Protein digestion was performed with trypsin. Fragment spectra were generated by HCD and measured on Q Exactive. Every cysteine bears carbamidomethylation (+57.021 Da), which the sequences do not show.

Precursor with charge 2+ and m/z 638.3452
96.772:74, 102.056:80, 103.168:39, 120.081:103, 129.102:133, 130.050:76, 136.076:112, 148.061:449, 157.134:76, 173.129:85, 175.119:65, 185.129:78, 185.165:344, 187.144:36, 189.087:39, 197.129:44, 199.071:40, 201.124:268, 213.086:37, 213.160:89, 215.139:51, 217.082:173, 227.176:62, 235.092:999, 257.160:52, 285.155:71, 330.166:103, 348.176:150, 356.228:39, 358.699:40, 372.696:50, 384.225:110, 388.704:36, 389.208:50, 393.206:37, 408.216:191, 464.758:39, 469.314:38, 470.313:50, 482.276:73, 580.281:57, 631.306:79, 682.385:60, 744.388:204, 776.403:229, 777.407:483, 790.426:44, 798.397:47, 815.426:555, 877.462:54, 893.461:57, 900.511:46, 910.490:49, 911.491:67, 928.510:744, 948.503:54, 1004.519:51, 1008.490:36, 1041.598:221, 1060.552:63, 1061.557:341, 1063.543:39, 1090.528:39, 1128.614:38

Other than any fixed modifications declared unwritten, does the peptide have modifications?
Nope.

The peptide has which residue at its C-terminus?
Glutamate, symbol E.

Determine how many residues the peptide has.
Residues: 12.

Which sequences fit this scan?
KSATENIAILSE, confident, 99%

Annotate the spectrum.
y1 148.061, y2 235.092, y3 348.176, y10 1060.552, b6 631.306, b7 744.388, b7^2+ 372.696, b8 815.426, b8^2+ 408.216, b9 928.510, b9^2+ 464.758, b10 1041.598, y1-18 130.050, y2-18 217.082, y3-18 330.166, b8-17 798.397, b9-17 911.491, a9 900.511, int. IA-28 157.134, int. LS-28 173.129, int. IA 185.129, int. LS 201.124, int. IL 227.176, immonium E 102.056